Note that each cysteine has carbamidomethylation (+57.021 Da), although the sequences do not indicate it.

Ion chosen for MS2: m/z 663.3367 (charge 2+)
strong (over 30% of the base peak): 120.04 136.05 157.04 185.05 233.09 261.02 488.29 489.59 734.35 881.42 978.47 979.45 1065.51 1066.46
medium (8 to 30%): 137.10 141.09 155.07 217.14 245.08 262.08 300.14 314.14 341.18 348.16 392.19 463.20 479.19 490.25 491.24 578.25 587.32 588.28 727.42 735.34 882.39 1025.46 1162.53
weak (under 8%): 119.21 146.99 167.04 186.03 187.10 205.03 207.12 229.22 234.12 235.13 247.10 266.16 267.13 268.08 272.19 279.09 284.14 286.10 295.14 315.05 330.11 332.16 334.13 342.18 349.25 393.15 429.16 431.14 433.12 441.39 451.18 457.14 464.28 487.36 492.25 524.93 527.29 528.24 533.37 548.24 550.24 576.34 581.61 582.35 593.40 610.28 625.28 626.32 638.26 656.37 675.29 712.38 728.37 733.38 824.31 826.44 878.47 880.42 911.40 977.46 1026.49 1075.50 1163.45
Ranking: {"YPSPFFVFGEK[Label:13C(6)15N(2)]": "99%"}
Mods: a heavy SILAC label on K11
Chemical formula: C61[13C]6H88N10[15N]2O16
Theoretical neutral mass: 1324.6583 Da
Matched intensity: 50%
Backbone bonds with an ion: 10 of 10
Protein's organism: Homo sapiens
Observed mass: 1324.659 Da
Annotation: 120.04: Imm-F, 155.07: y1, 233.09: a2, 261.02: b2, 266.16: y2-H2O, 284.14: y2, 330.11: b3-H2O, 341.18: y3, 348.16: b3, 488.29: y4, 489.59: y8(2+), 587.32: y5, 588.28: y5 13C, 734.35: y6, 735.34: y6 13C, 881.42: y7, 882.39: y7 13C, 978.47: y8, 979.45: y8 13C, 1065.51: y9, 1066.46: y9 13C, 1162.53: y10, 1163.45: y10 13C

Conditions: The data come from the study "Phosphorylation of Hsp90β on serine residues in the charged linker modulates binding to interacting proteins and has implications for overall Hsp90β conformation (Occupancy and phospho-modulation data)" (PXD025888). The biological material was derived from Homo sapiens. MS used: Orbitrap Fusion. Low-resolution MS/MS; allow 0.5 m/z on fragment masses.